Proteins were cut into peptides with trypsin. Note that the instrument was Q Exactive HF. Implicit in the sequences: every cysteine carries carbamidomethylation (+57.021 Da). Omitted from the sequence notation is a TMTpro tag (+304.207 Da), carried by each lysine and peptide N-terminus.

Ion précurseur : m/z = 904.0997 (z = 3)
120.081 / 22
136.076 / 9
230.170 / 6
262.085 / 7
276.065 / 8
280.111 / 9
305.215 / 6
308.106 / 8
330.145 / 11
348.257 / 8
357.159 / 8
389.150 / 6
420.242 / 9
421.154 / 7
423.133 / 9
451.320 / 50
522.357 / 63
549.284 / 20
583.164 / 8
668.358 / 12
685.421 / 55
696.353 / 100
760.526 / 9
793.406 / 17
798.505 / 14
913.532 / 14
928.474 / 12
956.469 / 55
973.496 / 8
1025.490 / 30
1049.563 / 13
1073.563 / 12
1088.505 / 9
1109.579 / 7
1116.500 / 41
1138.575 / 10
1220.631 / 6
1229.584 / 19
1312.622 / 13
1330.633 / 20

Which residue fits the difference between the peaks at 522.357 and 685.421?
Gap 163.064: tyrosine (Y), residue mass 163.063.

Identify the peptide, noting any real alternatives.
#1 DEFPYCLTCFCDLYAK 0.99

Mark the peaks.
- b3, 696.353
- y2, 522.357
- y3, 685.421
- b5, 956.469
- y1, 451.320
- b6, 1116.500
- immonium F, 120.081
- b2, 549.284
- b8, 1330.633
- b7, 1229.584
- b4, 793.406
- y4, 798.505
- y5, 913.532
- b8-H2O, 1312.622
- a3, 668.358
- y6, 1073.563
- a5, 928.474
- b1, 420.242
- int(FCD), 423.133
- immonium Y, 136.076
- a6, 1088.505
- int(CF-CO), 280.111
- int(CF), 308.106
- int(CD), 276.065
- int(CFCD), 583.164
- int(PYC), 421.154
- int(TC), 262.085
- cleaved tag, 305.215
- y7, 1220.631
- int(CDL), 389.150

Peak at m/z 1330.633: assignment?
The peak at m/z 1330.633 is assigned to b8, which represents the first 8 residues (DEFPYCLT), charge 1+.

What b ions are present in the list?
b1, b2, b3, b4, b5, b6, b7 and b8.

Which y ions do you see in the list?
y1, y2, y3, y4, y5, y6 and y7.

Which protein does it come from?
Four and a half LIM domains protein 2 (Fhl2, O35115), residues 204 to 219.